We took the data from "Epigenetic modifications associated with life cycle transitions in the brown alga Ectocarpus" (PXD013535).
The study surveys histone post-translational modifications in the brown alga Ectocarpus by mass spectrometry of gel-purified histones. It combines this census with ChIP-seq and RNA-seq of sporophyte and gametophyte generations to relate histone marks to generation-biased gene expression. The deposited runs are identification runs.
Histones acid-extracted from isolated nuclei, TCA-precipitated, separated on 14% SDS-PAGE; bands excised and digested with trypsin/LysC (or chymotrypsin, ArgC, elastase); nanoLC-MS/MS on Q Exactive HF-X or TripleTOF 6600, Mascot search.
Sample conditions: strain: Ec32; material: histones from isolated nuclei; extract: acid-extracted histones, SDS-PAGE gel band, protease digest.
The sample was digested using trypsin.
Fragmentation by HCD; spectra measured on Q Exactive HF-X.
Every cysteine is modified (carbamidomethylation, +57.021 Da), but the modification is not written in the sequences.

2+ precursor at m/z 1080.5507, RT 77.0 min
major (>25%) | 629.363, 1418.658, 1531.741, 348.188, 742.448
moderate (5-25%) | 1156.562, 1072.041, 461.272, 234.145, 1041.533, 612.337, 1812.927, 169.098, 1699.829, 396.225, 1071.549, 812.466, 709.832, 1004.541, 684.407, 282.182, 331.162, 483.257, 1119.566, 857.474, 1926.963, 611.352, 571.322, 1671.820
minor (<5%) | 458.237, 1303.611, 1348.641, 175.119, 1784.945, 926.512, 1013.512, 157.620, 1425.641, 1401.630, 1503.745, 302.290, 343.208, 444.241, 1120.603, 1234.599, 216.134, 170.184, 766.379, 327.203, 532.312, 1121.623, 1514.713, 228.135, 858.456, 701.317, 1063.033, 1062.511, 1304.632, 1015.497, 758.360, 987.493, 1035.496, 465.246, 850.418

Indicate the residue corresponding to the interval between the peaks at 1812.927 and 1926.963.
Here the gap is 114.036, a match for asparagine (N) with its residue mass of 114.043.

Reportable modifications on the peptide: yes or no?
No modification to report.

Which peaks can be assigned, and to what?
- y_2, 234.145
- y_3, 348.188
- y_4, 461.272
- y_5, 532.312
- y_6, 629.363
- y_7, 742.448
- y_8, 857.474
- y_9, 1004.541
- y_10, 1119.566
- y_11, 1234.599
- y_12, 1348.641
- y_17^2, 987.493
- b_3, 343.208
- b_4, 458.237
- b_5, 571.322
- b_6, 684.407
- b_7, 812.466
- b_8, 926.512
- b_9, 1041.533
- b_10, 1156.562
- b_12, 1418.658
- b_12^2, 709.832
- b_13, 1531.741
- b_13^2, 766.379
- b_15, 1699.829
- b_15^2, 850.418
- b_16, 1812.927
- b_17, 1926.963
- y_2-H2O, 216.134
- y_3-NH3, 331.162
- y_4-NH3, 444.241
- y_6-H2O, 611.352
- y_6-NH3, 612.337
- b_2-H2O, 169.098
- b_12-NH3, 1401.630
- b_12-NH3^2, 701.317
- b_13-NH3, 1514.713
- a_13, 1503.745
- precursor-H2O^2, 1071.549
- precursor-NH3^2, 1072.041
- int. LN, 228.135
- int. IPA, 282.182
- int. PALN, 396.225
- int. PALNS, 483.257

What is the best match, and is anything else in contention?
SVRDILQNDDFDIPALNSK (secure)

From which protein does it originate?
Chaperone protein DnaK (dnaK, D1J774), residues 570 to 588.

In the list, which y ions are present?
y2, y3, y4, y5, y6, y7, y8, y9, y10, y11, y12 and y17.

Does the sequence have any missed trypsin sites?
Number missed: 1, directly after R3.